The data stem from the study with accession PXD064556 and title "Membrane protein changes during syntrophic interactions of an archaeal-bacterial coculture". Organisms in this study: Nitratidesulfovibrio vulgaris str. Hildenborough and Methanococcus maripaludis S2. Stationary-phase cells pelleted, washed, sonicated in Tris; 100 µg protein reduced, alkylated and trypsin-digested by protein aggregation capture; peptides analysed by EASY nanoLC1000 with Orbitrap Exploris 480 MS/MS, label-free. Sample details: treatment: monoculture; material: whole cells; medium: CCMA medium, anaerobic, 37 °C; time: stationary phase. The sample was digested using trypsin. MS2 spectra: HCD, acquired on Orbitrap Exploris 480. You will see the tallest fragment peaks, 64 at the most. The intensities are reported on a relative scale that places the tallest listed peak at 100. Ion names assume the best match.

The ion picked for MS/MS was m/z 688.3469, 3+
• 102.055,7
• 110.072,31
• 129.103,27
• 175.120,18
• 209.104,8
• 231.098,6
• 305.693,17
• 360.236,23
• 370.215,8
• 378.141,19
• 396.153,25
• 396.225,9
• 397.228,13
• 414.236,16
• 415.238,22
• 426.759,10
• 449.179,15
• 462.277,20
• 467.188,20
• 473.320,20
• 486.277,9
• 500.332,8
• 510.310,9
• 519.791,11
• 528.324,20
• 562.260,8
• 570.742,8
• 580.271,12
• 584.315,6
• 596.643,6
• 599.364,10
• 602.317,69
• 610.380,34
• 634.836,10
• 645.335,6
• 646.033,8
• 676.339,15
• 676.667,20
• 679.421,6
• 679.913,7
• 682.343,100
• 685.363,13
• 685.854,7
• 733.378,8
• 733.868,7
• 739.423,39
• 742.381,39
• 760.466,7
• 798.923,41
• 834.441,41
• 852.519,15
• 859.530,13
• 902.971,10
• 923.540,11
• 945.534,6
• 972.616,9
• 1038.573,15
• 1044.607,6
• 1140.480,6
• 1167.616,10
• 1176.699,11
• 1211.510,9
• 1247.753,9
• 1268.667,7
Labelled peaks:
175.120 y(1)
360.236 y(3)
473.320 y(4)
610.380 y(5)
305.693 y(5)++
739.423 y(6)
370.215 y(6)++
426.759 y(7)++
923.540 y(8)
462.277 y(8)++
1038.573 y(9)
519.791 y(9)++
1167.616 y(10)
584.315 y(10)++
1268.667 y(11)
634.836 y(11)++
685.363 y(12)++
742.381 y(13)++
798.923 y(14)++
834.441 y(15)++
902.971 y(16)++
602.317 y(16)+++
645.335 y(17)+++
396.153 b(3)
467.188 b(4)
580.271 b(5)
1140.480 b(10)
570.742 b(10)++
1211.510 b(11)
733.378 y(13)-H2O++
733.868 y(13)-NH3++
378.141 b(3)-H2O
449.179 b(4)-H2O
562.260 b(5)-H2O
102.055 a(1)
231.098 a(2)
682.343 precursor-H2O+++
209.104 int HA
110.072 imm H
Top hit: EEHAINTTEDALEHIGKR (99%)
PTMs: none
Molecular formula: C86H139N27O32
Intensity explained: 73%
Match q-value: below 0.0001
Protein match: DNA-directed RNA polymerase (rpoB2, Q6LXJ0)
Position in protein: 259-276
Residues whose order the peaks leave open: G16-K17
Probable co-eluting peptide: KAGFIVLSEVGKK/2 at m/z 688.42, with y(8) 859.530, y(9) 972.616, b(10) 1044.607, y(11) 1176.699